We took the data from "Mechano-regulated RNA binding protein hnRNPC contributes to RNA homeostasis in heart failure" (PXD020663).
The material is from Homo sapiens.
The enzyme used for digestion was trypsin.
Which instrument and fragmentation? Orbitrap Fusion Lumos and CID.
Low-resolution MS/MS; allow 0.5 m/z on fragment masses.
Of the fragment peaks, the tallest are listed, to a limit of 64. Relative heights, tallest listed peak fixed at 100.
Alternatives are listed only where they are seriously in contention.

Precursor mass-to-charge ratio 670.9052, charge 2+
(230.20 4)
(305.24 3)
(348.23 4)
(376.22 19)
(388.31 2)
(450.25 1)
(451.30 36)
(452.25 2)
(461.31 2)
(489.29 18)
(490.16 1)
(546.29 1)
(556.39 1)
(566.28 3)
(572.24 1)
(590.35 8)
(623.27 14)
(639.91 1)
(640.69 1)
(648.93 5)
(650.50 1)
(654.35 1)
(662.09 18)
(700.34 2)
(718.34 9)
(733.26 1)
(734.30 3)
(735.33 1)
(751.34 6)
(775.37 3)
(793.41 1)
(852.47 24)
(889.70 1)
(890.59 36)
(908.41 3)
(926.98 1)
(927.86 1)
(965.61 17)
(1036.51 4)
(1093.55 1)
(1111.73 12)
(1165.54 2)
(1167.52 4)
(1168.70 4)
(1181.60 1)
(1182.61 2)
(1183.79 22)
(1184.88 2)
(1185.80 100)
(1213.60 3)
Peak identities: y1 +K[+304.2071] = 451.30 | y2 +N[+0.9840] = 566.28 | y3 +G = 623.27 | y4 +Q = 751.34 | y5 +T = 852.47 | y6 +I = 965.61 | b1 +[+304.2071]-A = 376.22 | b2 +I = 489.29 | b3 +T = 590.35 | b4 +Q = 718.34 | b5 +G = 775.37 | b6 +N[+0.9840] = 890.59 | y4-NH3 = 734.30 | b4-H2O = 700.34 | a1 = 348.23 | a2 = 461.31 | precursor-H2O(2+) = 662.09 | y1 13C = 452.25 | b2 13C = 490.16 | y4-NH3 13C = 735.33
Best candidate: [+304.2071]-AITQGN[+0.9840]K[+304.2071], confident, 99%
Theoretical neutral mass: 1339.7957 Da
Mass error: +0.1 ppm
Backbone bonds with an ion: 6 of 6
Protein match: Myosin-binding protein C, cardiac-type (MYBPC3, Q14896)
Protein positions: 686-692
Measured neutral mass: 1339.796 Da
Stretches of unproven order: none